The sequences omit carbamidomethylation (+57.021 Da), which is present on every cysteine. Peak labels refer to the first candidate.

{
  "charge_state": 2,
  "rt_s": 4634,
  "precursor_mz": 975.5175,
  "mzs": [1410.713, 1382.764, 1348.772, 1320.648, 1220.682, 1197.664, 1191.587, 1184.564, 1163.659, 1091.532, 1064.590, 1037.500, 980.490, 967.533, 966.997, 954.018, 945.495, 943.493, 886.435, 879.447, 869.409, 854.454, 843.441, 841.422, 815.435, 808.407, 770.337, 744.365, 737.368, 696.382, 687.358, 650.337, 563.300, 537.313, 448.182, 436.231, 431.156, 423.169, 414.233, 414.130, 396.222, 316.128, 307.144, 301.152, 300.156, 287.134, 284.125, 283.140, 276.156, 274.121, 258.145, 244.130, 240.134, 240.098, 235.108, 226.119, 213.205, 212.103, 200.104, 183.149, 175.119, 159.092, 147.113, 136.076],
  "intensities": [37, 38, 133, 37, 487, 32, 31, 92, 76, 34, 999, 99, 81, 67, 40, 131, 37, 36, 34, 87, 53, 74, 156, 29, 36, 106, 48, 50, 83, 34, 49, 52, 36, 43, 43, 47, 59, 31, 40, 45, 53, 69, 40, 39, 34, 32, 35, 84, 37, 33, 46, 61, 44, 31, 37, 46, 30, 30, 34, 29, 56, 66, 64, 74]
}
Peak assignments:
y1 +R	175.119
y4 +FGG	436.231
y6 +FI	696.382
y8 +SA	854.454
y9 +I	967.533
y10 +P	1064.590
y11 +V	1163.659
y12 +G	1220.682
y13 +K	1348.772
b2 +WE	316.128
b3 +D	431.156
b7	886.435
b6-NH3	770.337
b7-NH3	869.409
b16-H2O^2	879.447
precursor-NH3^2	966.997
internal DK(+43.01)	287.134
imm. W	159.092
Possible identities:
- WEDK(+43.01)KGVPISAFIFGGR, strong, 90%
Modified residues: carbamylation on K4
Molecular formula: C91H136N24O24
Cleavages seen: 11 of 16
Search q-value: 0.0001
Organism: Dreissena polymorpha

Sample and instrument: Sample source (organism): Dreissena polymorpha. The digesting enzyme was trypsin. Mass spectrometer: Q Exactive.